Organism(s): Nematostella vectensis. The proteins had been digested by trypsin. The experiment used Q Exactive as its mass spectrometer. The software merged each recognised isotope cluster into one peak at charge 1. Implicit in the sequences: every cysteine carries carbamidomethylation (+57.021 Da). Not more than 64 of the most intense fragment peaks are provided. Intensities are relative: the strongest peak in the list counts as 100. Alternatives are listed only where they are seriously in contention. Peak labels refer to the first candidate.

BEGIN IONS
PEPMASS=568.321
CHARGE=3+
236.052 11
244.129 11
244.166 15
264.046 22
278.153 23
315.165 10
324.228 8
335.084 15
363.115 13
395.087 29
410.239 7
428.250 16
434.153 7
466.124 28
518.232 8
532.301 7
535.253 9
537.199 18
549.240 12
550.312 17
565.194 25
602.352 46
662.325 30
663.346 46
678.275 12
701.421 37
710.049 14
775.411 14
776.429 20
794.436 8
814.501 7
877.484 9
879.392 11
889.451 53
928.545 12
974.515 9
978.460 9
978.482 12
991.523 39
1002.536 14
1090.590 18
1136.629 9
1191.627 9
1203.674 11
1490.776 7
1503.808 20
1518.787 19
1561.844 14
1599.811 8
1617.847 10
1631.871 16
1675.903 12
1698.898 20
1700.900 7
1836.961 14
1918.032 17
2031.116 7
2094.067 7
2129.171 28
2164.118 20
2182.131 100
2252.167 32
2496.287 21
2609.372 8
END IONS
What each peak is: 244.166 -> y2 | 602.352 -> y6 | 701.421 -> y7 | 814.501 -> y8 | 928.545 -> y9 | 549.240 -> b4 | 662.325 -> b5 | 775.411 -> b6 | 889.451 -> b7 | 1002.536 -> b8
Possible identities: {"NRYDILNIVSSLAPK": "99%"}
Modified residues: none | Chemical formula: C76H127N21O23 | From protein: Thioredoxin-like fold domain-containing protein (NEMVEDRAFT_v1g237062, A7SA71) | Protein's organism: Nematostella vectensis | Observed mass: 1701.941 Da | Stretches of unproven order: N1-D4, S10-A13, P14-K15